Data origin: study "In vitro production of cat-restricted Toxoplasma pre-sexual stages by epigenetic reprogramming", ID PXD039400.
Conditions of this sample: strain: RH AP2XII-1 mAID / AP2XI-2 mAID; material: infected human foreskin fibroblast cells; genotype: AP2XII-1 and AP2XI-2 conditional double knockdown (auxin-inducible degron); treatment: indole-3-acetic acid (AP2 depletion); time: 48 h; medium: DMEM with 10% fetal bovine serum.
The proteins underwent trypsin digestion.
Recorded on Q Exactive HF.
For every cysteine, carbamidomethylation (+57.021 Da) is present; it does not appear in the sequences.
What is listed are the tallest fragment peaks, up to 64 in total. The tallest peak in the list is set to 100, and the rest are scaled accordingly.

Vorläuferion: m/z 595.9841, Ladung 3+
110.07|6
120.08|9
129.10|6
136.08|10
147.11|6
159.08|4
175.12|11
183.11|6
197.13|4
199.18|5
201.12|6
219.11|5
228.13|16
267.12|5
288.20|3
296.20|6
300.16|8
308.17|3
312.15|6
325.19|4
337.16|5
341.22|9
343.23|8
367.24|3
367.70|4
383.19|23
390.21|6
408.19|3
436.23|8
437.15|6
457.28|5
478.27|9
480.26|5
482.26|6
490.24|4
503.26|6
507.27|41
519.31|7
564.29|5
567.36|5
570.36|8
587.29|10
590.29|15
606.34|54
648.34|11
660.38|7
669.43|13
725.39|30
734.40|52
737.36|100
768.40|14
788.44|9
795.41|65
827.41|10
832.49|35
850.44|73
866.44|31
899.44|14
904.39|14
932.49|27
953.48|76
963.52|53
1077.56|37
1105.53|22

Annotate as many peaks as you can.
147.11 (y1), 648.34 (y5), 795.41 (y6), 866.44 (y7), 953.48 (y8), 308.17 (b3), 436.23 (b4), 507.27 (b5), 606.34 (b6), 734.40 (b7), 367.70 (b7^2), 129.10 (y1-H2O), 490.24 (b5-NH3), 337.16 (AHQ internal), 437.15 (FEC internal), 110.07 (H immonium), 120.08 (F immonium)

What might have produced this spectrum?
VAHQAVQVSAFECLVK [very high, 99%]

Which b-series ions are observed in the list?
b3, b4, b5, b6 and b7.

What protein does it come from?
HEAT repeat-containing protein (BN1205_012790, B9PYG8, Toxoplasma gondii), residues 275 to 290.

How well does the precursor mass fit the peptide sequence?
The mass error is +3.4 ppm, as the calculated m/z is 595.9821.